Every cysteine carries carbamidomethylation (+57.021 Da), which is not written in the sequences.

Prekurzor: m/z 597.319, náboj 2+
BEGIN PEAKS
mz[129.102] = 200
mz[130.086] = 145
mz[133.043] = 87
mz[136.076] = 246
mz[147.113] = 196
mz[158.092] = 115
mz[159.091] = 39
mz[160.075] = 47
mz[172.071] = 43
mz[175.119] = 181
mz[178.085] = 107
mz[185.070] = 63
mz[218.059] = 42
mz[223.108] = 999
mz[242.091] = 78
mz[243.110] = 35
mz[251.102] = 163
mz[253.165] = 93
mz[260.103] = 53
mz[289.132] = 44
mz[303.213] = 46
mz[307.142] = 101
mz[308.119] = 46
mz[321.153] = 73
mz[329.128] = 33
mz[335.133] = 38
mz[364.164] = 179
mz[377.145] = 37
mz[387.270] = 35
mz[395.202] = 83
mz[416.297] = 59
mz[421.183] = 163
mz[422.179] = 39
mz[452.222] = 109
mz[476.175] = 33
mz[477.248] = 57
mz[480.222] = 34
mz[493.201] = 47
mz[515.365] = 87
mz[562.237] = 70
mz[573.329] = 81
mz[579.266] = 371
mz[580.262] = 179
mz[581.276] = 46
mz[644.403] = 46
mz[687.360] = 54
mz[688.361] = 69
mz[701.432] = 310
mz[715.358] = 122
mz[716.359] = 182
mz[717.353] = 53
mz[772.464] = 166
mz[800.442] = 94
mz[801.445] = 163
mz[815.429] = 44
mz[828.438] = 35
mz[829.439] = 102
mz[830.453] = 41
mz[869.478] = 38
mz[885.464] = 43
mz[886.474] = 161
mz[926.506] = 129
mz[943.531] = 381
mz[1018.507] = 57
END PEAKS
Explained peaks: 147.113 y1 +K, 303.213 y2 +R, 416.297 y3 +I, 515.365 y4 +V, 644.403 y5 +E, 701.432 y6 +G, 772.464 y7 +A, 943.531 y9 +GN, 251.102 b2 +SY, 308.119 b3 +G, 493.201 b5 +NA, 129.102 y1-H2O, 130.086 y1-NH3, 869.478 y8-NH3, 926.506 y9-NH3, 476.175 b5-NH3, 223.108 a2, 172.071 int(GN), 243.110 int(GNA), 335.133 int(YGN), 136.076 imm. Y
Interpretation: SYGNAGEVIRK (0.99)
PTMs: none
Formula: C51H84N16O17
Explained intensity: 47%
Cleavages seen: 9 of 10
Order taken from the database: S1-Y2

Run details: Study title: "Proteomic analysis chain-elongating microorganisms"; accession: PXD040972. The sample: organism: Clostridium kluyveri-dominated enrichment culture; material: cell pellet; medium: mineral medium. Digestion protease: trypsin. Run on Q Exactive, fragmented with HCD.